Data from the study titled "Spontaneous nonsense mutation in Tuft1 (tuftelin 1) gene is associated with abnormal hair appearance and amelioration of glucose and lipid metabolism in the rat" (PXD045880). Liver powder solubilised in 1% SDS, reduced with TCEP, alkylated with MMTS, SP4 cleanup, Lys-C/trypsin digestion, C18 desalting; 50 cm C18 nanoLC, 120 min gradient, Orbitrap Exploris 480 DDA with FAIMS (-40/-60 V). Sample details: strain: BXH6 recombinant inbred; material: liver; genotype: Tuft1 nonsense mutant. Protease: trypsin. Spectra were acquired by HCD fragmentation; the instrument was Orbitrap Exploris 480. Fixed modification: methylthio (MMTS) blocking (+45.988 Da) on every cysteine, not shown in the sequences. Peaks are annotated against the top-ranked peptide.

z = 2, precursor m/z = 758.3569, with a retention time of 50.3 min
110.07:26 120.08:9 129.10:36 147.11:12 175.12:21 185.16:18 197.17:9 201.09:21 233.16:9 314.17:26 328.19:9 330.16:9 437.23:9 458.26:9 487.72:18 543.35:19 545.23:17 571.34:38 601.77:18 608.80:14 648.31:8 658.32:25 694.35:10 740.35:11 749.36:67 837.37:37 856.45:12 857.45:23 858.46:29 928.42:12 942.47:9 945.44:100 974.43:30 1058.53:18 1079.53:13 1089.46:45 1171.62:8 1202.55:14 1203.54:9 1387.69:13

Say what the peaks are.
y1 at 175.12; y7 at 837.37; y8 at 974.43; y8++ at 487.72; y9 at 1089.46; y9++ at 545.23; y10 at 1202.55; y10++ at 601.77; y11++ at 658.32; b2 at 201.09; b3 at 314.17; parent-H2O++ at 749.36; imm(H) at 110.07; imm(F) at 120.08

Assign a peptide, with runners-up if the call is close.
  EALIDHGEEFAER (secure)
Probably mixed in: KSELLPAEWNSNK, 2+, precursor 758.40. Ions: y1 at 147.11; b4 at 458.26; b5 at 571.34; y5 at 648.31; y8 at 945.44; y9 at 1058.53; y10 at 1171.62; y12 at 1387.69